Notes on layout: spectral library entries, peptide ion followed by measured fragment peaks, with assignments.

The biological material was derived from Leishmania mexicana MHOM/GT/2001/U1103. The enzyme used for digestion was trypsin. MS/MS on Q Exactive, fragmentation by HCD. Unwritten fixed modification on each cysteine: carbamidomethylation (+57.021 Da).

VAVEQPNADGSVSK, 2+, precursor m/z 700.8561
(201.123,101)[int. VE-CO] (212.102,116)[int. PN]
(216.134,54)[y2-H2O] (225.159,125)
(229.118,224)[int. VE] (234.144,150)[y2]
(240.098,139)[int. EQ-H2O] (246.145,45)
(258.108,154)[int. EQ] (270.180,172)[b3]
(283.140,87)[int. PNA] (300.154,72)[int. AVE]
(323.135,86) (333.212,57)[y3]
(339.165,70)[int. VEQ-H2O] (357.177,135)[int. VEQ]
(398.166,180)[int. PNAD] (399.223,88)[b4]
(420.244,51)[y4] (428.213,46)[int. AVEQ]
(455.189,43)[int. PNADG] (477.267,302)[y5]
(507.181,56) (509.199,57)
(524.208,48) (542.221,63)[int. PNADGS]
(592.296,148)[y6] (613.286,54)
(623.278,91) (663.327,120)[y7]
(777.373,102)[y8] (811.369,42)
(856.406,80)[y9-H2O] (874.425,999)[y9]
(984.470,50)[y10-H2O] (985.456,196)[y10-NH3]
(1113.513,44)[y11-H2O] (1131.531,131)[y11]
(1172.483,59) (1173.485,107)
Confidence in the match: 0.99

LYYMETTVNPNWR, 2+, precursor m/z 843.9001
(212.103,141)[int. NP] (219.113,299)
(229.100,126) (249.160,999)[a2]
(257.096,65) (261.090,143)[int. ME]
(267.116,392)[int. YM-CO] (277.155,802)[b2]
(288.202,643) (295.111,151)[int. YM]
(299.139,133)[int. YY-CO] (327.134,149)[int. YY]
(344.172,125)[y2-NH3] (396.170,63)
(399.271,60) (413.198,241)
(416.297,767) (424.153,162)[int. YME]
(440.218,248)[b3] (532.270,149)
(547.250,124) (555.262,239)[y4-NH3]
(560.262,121) (572.293,759)[y4]
(669.307,125)[y5-NH3] (686.338,530)[y5]
(779.895,432) (785.401,344)[y6]
(886.452,390)[y7] (987.500,763)[y8]
(999.528,119) (1098.537,129)[y9-H2O]
(1116.543,759)[y9] (1127.622,283)
(1199.601,147) (1247.585,490)[y10]
(1271.582,869) (1274.677,62)
(1410.655,316)[y11] (1411.640,151)
Confidence in the match: 0.99